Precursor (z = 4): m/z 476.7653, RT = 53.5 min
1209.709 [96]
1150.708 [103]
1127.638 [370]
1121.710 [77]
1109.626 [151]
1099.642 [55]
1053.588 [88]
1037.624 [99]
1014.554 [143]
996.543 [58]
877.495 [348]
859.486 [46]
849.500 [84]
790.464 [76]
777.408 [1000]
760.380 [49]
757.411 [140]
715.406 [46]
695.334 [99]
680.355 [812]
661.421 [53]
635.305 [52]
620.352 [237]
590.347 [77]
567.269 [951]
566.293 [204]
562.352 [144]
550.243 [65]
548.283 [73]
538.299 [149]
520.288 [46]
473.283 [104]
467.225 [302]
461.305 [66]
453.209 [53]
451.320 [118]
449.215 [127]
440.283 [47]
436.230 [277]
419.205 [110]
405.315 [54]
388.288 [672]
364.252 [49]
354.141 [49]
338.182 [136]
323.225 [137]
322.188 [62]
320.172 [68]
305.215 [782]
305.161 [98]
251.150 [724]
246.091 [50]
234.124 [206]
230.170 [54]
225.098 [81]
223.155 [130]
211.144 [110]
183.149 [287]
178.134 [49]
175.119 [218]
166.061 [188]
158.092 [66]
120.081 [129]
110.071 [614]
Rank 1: LHSEVEK(+304.21)PLMNFR
How sure: almost certain, 99%
Lower-ranked matches: nothing close
Mods: a TMTpro tag on K7
Calculated monoisotopic mass: 1903.0310 Da
Precursor mass error: +0.6 ppm
Protein: Growth arrest-specific protein 7 (Gas7, O55148)
Location: 241-253
Species: Rattus norvegicus
Order not shown by the fragments: L1-H2
Annotation: 110.071 imm(H) | 120.081 imm(F) | 158.092 y1-NH3 | 175.119 y1 | 183.149 internal PL-CO | 211.144 internal PL | 223.155 a2 | 225.098 internal HS | 246.091 internal MN | 251.150 b2 | 305.161 y2-NH3 | 305.215 cleaved tag | 320.172 b3-H2O | 322.188 y2 | 338.182 b3 | 354.141 internal HSE | 419.205 y3-NH3 | 436.230 y3 | 449.215 b4-H2O | 453.209 internal HSEV | 467.225 b4 | 538.299 a5 | 548.283 b5-H2O | 550.243 y4-NH3 | 562.352 internal EK(+304.21) | 566.293 b5 | 567.269 y4 | 661.421 internal VEK(+304.21) | 680.355 y5 | 695.334 b6 | 760.380 y6-NH3 | 777.408 y6 | 790.464 internal EVEK(+304.21) | 1099.642 a7 | 1109.626 b7-H2O | 1127.638 b7 | 1209.709 y7

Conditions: The sample comes from Rattus norvegicus. Sample details: material: hippocampus; time: young adult (8 weeks old at start); tmt mix: ethanol gavage and water gavage rats; fraction: 1. The digesting enzyme was trypsin. Run on Q Exactive HF.